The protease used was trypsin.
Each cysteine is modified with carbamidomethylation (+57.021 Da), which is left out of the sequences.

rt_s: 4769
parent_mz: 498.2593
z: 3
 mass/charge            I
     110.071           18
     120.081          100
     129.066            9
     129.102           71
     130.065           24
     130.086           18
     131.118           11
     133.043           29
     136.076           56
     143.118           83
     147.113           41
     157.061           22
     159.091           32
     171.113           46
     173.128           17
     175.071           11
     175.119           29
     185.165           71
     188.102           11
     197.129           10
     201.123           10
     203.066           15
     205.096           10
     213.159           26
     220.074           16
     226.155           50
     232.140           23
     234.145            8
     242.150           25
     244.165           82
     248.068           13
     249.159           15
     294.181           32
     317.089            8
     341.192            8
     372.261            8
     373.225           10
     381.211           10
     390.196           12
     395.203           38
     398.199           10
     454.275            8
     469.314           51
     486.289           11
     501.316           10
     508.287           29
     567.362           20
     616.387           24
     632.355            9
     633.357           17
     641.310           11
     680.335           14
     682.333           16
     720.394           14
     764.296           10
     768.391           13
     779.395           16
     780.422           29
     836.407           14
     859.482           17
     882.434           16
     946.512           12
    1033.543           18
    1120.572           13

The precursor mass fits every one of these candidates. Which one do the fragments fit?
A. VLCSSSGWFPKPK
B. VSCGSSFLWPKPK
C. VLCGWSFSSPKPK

Answer: A

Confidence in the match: 99%
Assignments: 147.113 [y1 +K], 244.165 [y2 +P], 372.261 [y3 +K], 469.314 [y4 +P], 616.387 [y5 +F], 859.482 [y7 +GW], 946.512 [y8 +S], 1033.543 [y9 +S], 1120.572 [y10 +S], 213.159 [b2 +VL], 129.102 [y1-H2O], 130.086 [y1-NH3], 226.155 [y2-H2O], 185.165 [a2], 373.225 [int(FPK)], 120.081 [immonium F], 133.043 [immonium C(cam)], 159.091 [immonium W]